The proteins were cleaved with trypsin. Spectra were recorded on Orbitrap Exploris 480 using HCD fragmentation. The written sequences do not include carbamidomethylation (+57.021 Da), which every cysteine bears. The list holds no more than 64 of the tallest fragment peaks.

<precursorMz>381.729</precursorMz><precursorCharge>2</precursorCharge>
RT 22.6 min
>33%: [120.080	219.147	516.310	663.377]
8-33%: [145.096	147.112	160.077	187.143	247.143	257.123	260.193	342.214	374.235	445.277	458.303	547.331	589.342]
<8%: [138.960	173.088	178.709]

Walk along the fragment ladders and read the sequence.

The precursor at m/z 381.729 with charge 2+ has a neutral mass of 761.443 Da.

The y-ion series, read from the C-terminus, with a start of 19.018 (water plus a proton):
y1 147.112: +128.094 = K
y2 260.193: +113.081 = L/I
y3 374.235: +114.042 = N
y4 445.277: +71.042 = A
y5 516.310: +71.033 = A
y6 663.377: +147.067 = F
Remainder from the last y ion to MH+: 99.07 = V

The matched peptide reads VFAANLK and has a calculated mass of 761.444 Da. Note that the steps do not separate L from I.

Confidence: high
Peak labels: 120.080 = immonium F | 147.112 = y1 | 219.147 = a2 | 247.143 = b2 | 257.123 = internal AAN | 260.193 = y2 | 374.235 = y3 | 445.277 = y4 | 516.310 = y5 | 663.377 = y6